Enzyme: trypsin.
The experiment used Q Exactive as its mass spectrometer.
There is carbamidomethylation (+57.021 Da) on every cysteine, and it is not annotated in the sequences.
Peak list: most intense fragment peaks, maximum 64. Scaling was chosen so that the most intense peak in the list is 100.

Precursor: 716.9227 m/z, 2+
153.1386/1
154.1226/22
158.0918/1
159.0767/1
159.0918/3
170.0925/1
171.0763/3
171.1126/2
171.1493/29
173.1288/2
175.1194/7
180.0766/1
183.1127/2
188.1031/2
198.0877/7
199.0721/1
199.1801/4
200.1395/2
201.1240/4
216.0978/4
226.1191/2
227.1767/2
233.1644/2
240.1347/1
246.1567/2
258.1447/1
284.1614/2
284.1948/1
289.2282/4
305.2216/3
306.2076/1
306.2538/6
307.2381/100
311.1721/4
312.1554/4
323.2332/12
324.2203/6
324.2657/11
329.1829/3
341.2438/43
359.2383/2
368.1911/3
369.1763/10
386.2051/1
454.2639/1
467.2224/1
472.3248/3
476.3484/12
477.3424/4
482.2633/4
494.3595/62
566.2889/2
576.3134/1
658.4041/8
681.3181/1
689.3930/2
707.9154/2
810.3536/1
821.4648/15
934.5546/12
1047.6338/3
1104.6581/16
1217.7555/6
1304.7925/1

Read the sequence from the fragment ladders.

The precursor at m/z 716.9227 with charge 2+ has a neutral mass of 1431.831 Da.

Reading the y ions from the C-terminus, with water plus a proton (19.018) as the start:
y1 175.1194: +156.1016 = R
y2 246.1567: +71.0373 = A
y3 359.2383: +113.0816 = L/I
y4 472.3248: +113.0865 = L/I
y5 658.4041: +186.0793 = W
y6 821.4648: +163.0607 = Y
y7 934.5546: +113.0898 = L/I
y8 1047.6338: +113.0792 = L/I
y9 1104.6581: +57.0243 = G
y10 1217.7555: +113.0974 = L/I
y11 1304.7925: +87.0370 = S
From: last y ion; to: whole peptide (MH+); difference: 128.05 = Q

b series, read from the N-terminus, beginning at a proton (1.007):
b2 216.0978: +215.0905 = a gap that fits N + T, or Q + S (order open)
b3 329.1829: +113.0851 = L/I
b4 386.2051: +57.0222 = G

matched_peptide = QSIGLLYWLLAR; calculated_mass = 1431.824 Da. The masses do not tell L from I, so that choice is not read from the ladders.

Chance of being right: 90%
Peaks accounted for: 158.0918 (y1-NH3), 159.0918 (Imm-W), 175.1194 (y1), 188.1031 (a2), 198.0877 (b2-H2O), 199.0721 (b2-NH3), 216.0978 (b2), 240.1347 (int. SIG-H2O), 246.1567 (y2), 258.1447 (int. SIG), 284.1948 (int. IGL), 311.1721 (b3-H2O), 312.1554 (b3-NH3), 329.1829 (b3), 359.2383 (y3), 368.1911 (b4-H2O), 369.1763 (b4-NH3), 386.2051 (b4), 472.3248 (y4), 482.2633 (b5-NH3), 658.4041 (y5), 707.9154 (p-H2O^2+), 821.4648 (y6), 934.5546 (y7), 1047.6338 (y8), 1104.6581 (y9), 1217.7555 (y10), 1304.7925 (y11)